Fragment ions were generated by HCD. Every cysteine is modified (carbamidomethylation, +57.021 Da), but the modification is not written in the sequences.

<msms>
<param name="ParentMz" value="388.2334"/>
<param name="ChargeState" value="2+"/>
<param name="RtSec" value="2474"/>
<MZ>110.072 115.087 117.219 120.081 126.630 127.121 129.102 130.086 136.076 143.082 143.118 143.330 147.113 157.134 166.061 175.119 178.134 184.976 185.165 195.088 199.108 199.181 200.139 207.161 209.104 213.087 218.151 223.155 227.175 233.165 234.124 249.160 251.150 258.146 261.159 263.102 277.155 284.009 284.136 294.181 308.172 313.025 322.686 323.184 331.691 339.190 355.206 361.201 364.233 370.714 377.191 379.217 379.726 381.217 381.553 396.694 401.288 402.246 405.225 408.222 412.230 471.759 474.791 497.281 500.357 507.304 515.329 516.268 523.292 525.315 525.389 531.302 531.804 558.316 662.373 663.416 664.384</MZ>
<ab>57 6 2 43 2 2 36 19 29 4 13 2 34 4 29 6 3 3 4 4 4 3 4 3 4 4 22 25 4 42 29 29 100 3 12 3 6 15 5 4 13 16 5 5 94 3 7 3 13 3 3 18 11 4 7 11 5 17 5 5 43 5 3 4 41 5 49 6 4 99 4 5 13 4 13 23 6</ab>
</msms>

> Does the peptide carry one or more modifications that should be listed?
No, nothing to report.

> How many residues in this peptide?
Residues: 7.

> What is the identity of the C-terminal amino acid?
Lysine, K.

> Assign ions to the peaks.
mz,ion
147.113,y1
218.151,y2
355.206,y3
412.230,y4
525.315,y5
662.373,y6
331.691,y6(2+)
251.150,b2
364.233,b3
558.316,b5
129.102,y1-H2O
130.086,y1-NH3
200.139,y2-H2O
223.155,a2
195.088,int. GH
209.104,int. HA
308.172,int. HIG
110.072,imm. H

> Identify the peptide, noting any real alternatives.
1) LHIGHAK	99%

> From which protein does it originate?
Glutamine--tRNA ligase (QARS1, P47897), residues 276 to 282; the same sequence is also encoded elsewhere (other genes: 1).

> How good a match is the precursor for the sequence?
Error +2.8 ppm vs. calculated m/z 388.2323.

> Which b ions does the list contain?
b2, b3 and b5.

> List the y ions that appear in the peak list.
y1, y2, y3, y4, y5 and y6.